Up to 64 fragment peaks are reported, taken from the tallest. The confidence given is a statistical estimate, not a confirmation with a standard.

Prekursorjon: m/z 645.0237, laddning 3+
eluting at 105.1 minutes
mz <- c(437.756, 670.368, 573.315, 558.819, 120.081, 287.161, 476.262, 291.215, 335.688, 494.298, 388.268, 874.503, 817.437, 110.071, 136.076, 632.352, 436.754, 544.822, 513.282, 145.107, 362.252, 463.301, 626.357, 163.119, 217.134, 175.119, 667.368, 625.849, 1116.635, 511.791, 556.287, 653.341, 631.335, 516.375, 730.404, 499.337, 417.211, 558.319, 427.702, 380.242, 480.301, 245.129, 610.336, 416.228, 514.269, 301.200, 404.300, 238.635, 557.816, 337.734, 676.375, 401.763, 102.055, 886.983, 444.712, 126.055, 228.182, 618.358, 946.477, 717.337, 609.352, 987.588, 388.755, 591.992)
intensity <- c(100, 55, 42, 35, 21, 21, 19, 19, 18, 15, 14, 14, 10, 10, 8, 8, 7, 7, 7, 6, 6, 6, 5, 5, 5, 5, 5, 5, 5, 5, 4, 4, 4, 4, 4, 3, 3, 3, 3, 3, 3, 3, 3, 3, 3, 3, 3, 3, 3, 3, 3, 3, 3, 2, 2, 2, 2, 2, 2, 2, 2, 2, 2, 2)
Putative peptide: (+144.10)-VK(+144.10)WGDIEFPPPFGR (firm, 99%)
Chemical formula: C88[13C]6H137N21[15N]2O21 | Calculated monoisotopic mass: 1932.0501 Da | Explained intensity: 70% | Protein match: ATP-citrate synthase (ACLY, P53396) | Protein positions: 231-244 | Measured neutral mass: 1932.049 Da | Order not shown by the fragments: V1-K2, W3-G4, P11-G13
Assigned peaks: 175.12 y1; 476.26 y4; 238.64 y4²⁺; 573.32 y5; 287.16 y5²⁺; 670.37 y6; 335.69 y6²⁺; 817.44 y7; 946.48 y8; 516.38 b2; 380.24 b4²⁺; 874.50 b5; 437.76 b5²⁺; 987.59 b6; 494.30 b6²⁺; 1116.64 b7; 558.82 b7²⁺; 632.35 b8²⁺; 556.29 y5-NH3; 653.34 y6-NH3; 217.13 int(FP-CO); 245.13 int(FP); 631.34 int(K(+144.10)WGD); 102.06 imm(E); 120.08 imm(F); 145.11 tag ion

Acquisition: Sample from Homo sapiens. Conditions of this sample: strain: HCT116; material: cells; health: colorectal cancer; itraq mix: metastatic clone (116, 117) vs non-metastatic parent clone (114, 115). Protein digestion was performed with trypsin. Note that the instrument was LTQ Orbitrap Velos.